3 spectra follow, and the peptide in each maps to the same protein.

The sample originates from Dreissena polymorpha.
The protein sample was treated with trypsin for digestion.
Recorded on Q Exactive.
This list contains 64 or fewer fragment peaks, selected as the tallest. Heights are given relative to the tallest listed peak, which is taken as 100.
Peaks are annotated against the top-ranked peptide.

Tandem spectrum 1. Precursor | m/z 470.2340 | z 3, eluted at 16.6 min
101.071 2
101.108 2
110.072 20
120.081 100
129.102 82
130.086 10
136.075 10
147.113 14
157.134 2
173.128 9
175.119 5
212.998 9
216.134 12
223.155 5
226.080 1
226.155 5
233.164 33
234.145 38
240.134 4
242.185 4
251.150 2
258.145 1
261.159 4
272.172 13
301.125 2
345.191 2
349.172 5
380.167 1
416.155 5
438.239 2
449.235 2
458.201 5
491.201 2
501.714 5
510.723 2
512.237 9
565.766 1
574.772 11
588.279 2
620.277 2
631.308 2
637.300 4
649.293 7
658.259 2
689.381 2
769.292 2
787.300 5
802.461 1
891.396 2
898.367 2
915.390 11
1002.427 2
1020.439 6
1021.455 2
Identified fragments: 147.113: y1; 234.145: y2; 349.172: y3; 512.237: y4; 649.293: y5; 891.396: y7; 1020.439: y8; 510.723: y8(2+); 574.772: y9(2+); 631.308: y10(2+); 261.159: b2; 449.235: b7(2+); 588.279: b9(2+); 129.102: y1-H2O; 130.086: y1-NH3; 216.134: y2-H2O; 1002.427: y8-H2O; 501.714: y8-H2O(2+); 565.766: y9-H2O(2+); 233.164: a2; 240.134: int(KE-H2O); 242.185: int(LK); 258.145: int(KE); 380.167: int(NQH); 416.155: int(HYD); 101.071: immonium Q; 101.108: immonium K; 110.072: immonium H; 120.081: immonium F; 136.075: immonium Y
Peptide call: FLKENQHYDSK
Estimated probability: 99%
Close rivals: nothing close

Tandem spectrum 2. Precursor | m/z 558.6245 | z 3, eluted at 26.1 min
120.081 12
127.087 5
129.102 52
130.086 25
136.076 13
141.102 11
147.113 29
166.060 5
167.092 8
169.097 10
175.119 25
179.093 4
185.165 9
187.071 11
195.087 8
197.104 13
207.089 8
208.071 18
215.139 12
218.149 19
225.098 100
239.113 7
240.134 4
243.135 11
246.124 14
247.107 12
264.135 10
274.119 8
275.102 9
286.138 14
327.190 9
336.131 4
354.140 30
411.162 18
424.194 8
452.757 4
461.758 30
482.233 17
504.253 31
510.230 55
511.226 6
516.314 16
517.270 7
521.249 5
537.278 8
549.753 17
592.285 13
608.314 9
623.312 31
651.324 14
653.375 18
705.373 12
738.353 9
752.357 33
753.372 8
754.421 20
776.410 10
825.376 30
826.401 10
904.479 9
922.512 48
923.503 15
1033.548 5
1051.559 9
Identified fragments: 147.113: y1; 218.149: y2; 516.314: y5; 653.375: y6; 327.190: y6(2+); 754.421: y7; 922.512: y9; 461.758: y9(2+); 1051.559: y10; 225.098: b2; 354.140: b3; 411.162: b4; 510.230: b5; 623.312: b6; 752.357: b7; 129.102: y1-H2O; 130.086: y1-NH3; 452.757: y9-H2O(2+); 1033.548: y10-H2O; 517.270: y10-H2O(2+); 207.089: b2-H2O; 336.131: b3-H2O; 197.104: a2; 482.233: a5; 141.102: int(PA-CO); 169.097: int(PA); 187.071: int(EG); 215.139: int(IE-CO); 239.113: int(TH); 243.135: int(IE); 286.138: int(EGV); 424.194: int(ATHN); 521.249: int(PATHN); 592.285: int(PATHNA)
Peptide call: SHEGVIEPATHNALAK
Estimated probability: 99%
Close rivals: nothing close

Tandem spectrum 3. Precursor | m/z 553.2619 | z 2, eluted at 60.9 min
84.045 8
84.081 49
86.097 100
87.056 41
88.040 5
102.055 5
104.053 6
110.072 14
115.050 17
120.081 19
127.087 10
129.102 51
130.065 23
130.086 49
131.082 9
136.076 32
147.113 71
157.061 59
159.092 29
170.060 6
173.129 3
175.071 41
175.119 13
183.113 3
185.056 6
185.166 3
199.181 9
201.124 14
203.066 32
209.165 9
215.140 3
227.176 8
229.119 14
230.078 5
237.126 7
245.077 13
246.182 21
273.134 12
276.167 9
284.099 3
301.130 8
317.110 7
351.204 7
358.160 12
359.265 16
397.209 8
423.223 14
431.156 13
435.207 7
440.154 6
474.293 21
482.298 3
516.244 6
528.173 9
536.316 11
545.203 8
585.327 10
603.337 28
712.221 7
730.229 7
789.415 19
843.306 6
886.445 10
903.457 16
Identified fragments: 147.113: y1; 246.182: y2; 359.265: y3; 474.293: y4; 603.337: y5; 789.415: y6; 903.457: y7; 203.066: b2; 317.110: b3; 129.102: y1-H2O; 130.086: y1-NH3; 585.327: y5-H2O; 185.056: b2-H2O; 730.229: b6-NH3; 175.071: a2; 201.124: int(DL-CO); 229.119: int(DL); 230.078: int(DN); 245.077: int(ED); 273.134: int(NW-CO); 301.130: int(NW); 358.160: int(EDL); 431.156: int(WED); 545.203: int(DNWE); 84.045: immonium E-H2O; 84.081: immonium K-NH3; 86.097: immonium L/I; 87.056: immonium N; 88.040: immonium D; 102.055: immonium E; 159.092: immonium W
Peptide call: SDNWEDLVK
Estimated probability: 99%
Close rivals: nothing close

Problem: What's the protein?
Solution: Clathrin heavy chain (DPMN_010657, A0A9D4N2J7).

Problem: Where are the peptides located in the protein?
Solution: SHEGVIEPATHNALAK (168-183), FLKENQHYDSK (195-205), SDNWEDLVK (449-457).

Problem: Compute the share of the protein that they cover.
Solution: That is 36 of 974 residues, so 4%.